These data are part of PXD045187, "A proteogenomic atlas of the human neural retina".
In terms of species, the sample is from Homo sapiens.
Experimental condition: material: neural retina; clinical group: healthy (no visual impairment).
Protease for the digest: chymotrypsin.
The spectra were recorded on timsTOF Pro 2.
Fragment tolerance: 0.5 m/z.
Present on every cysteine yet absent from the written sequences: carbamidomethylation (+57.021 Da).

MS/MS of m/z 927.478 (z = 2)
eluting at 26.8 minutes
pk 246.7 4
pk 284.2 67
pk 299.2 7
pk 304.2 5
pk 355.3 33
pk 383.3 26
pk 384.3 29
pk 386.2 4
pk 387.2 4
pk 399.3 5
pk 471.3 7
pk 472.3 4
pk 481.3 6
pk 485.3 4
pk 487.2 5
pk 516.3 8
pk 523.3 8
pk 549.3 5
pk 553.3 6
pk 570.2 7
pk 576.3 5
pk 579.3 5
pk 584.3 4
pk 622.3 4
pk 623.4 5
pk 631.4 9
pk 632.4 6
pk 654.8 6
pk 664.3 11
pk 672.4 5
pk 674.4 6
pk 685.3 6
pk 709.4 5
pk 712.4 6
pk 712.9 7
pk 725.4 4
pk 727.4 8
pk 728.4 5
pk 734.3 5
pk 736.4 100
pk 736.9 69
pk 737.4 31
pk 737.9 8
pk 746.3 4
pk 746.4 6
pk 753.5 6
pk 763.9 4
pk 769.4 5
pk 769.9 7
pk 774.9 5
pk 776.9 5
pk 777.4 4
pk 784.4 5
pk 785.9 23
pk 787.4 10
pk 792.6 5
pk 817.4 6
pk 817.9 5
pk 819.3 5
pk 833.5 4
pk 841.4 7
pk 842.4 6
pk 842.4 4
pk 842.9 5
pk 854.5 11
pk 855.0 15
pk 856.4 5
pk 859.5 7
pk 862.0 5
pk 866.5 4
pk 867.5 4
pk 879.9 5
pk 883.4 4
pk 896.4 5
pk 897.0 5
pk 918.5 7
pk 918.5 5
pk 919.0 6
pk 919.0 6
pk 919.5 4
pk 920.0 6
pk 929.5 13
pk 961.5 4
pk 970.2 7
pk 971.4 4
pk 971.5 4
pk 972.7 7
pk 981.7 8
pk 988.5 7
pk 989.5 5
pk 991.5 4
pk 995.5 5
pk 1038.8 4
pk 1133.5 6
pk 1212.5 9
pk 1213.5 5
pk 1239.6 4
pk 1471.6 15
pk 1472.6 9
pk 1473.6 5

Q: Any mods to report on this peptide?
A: None to report.

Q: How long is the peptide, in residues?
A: 16 residues long.

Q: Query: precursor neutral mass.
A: Take the m/z, subtract 1.00728, multiply what remains by 2, and you get 1852.941 Da.

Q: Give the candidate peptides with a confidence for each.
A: VALVPQEEELDDQKIQ
Confidence: 99%

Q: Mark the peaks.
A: y4 516.3 | y5 631.4 | y6 746.4 | y7 859.5 | y8 988.5 | y12 1471.6 | y12++ 736.4 | y13++ 785.9 | b3 284.2 | b4 383.3 | b8 866.5 | b9 995.5 | b15++ 854.5 | y8-NH3 971.5 | y12-H2O++ 727.4 | a4 355.3 | a7 709.4 | y8 M+1 989.5 | y12 M+1 1472.6

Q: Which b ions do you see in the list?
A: b3, b4, b8, b9 and b15.

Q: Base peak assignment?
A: The m/z 736.4 peak is y12++, meaning the last 12 residues (PQEEELDDQKIQ), charge 2+.

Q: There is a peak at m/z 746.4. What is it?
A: That's y6 at m/z 746.4, in other words the last 6 residues (DDQKIQ), charge 1+.